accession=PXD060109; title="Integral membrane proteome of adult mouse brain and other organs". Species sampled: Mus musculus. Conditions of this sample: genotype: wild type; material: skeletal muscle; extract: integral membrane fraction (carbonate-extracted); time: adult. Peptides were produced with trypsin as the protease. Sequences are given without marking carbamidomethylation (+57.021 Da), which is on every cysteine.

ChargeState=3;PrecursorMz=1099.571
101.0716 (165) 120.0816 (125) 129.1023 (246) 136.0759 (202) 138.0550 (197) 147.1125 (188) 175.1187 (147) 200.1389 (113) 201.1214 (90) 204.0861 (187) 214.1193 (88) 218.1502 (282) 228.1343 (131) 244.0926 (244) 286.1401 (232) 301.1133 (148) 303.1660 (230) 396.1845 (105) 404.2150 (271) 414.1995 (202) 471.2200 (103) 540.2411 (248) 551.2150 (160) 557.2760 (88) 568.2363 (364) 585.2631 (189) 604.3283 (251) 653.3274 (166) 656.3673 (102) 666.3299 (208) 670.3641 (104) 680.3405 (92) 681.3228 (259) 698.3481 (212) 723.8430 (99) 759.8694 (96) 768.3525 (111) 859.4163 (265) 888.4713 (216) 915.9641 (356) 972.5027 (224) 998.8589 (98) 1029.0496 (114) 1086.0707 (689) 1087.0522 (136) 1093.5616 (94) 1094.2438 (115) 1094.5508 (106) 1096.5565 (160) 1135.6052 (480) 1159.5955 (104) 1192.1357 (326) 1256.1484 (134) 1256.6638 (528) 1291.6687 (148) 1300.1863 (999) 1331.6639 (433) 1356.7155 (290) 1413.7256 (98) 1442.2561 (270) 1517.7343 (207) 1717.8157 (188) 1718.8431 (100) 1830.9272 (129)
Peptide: LGDQGNLSELVNLILTVADGDRDGQVSLGEAK (prob. 99%)
Chemical formula: C139H234N40O52
Intensity explained: 78%
Backbone bonds with an ion: 22 of 31
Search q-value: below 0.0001
Residues the ladder does not order: L1-D3, T16-V17, G20-D21, R22-D23, G24-V26, S27-L28, G29-E30
Fragment ions:
1300.1863,y25^2
1086.0707,y21^2
1256.6638,y24^2
1135.6052,y22^2
1331.6639,y13
568.2363,b6-17
915.9641,y18^2
1192.1357,y23^2
1356.7155,y26^2
218.1502,y2
404.2150,y4
1442.2561,y28^2
859.4163,y17^2
681.3228,b7-17
604.3283,y6
129.1023,y1-18
244.0926,int DQ
286.1401,b3
972.5027,y19^2
888.4713,y9
698.3481,b7
666.3299,y13^2
1517.7343,y15
414.1995,b4
585.2631,b6
1717.8157,y17
147.1125,y1
101.0716,imm(Q)
1291.6687,y25-17^2
301.1133,int GDQ
228.1343,int NL
1830.9272,y18
1029.0496,y20^2
200.1389,y2-18
768.3525,b8-17
396.1845,b4-18
1159.5955,y11
471.2200,b5
723.8430,y14^2
1413.7256,y27^2
1093.5616,prec-18^3
680.3405,b7-18
201.1214,y2-17
214.1193,int VN